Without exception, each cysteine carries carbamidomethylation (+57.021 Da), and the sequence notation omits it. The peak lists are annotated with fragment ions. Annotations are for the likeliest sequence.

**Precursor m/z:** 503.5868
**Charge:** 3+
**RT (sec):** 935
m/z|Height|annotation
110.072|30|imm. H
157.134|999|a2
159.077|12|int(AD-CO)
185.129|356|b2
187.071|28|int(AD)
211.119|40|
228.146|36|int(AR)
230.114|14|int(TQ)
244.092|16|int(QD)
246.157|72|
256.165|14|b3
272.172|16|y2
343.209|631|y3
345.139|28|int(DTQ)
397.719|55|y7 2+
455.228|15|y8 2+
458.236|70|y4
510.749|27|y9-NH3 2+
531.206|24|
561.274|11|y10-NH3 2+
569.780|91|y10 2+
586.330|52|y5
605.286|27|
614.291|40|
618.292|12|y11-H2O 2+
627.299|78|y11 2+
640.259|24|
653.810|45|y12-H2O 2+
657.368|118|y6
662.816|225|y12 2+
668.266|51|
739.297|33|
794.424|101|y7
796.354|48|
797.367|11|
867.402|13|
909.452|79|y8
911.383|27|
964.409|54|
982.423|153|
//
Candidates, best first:
  ALADTQDHAKDARP, probability 99%
PTMs: none; Molecular formula: C62H101N21O23; Monoisotopic mass: 1507.7379 Da; Precursor error: +0.4 ppm

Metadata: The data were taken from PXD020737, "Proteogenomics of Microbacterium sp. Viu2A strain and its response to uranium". The sample material stems from Microbacterium sp. Protein digestion was performed with trypsin. The spectra were recorded on Q Exactive HF.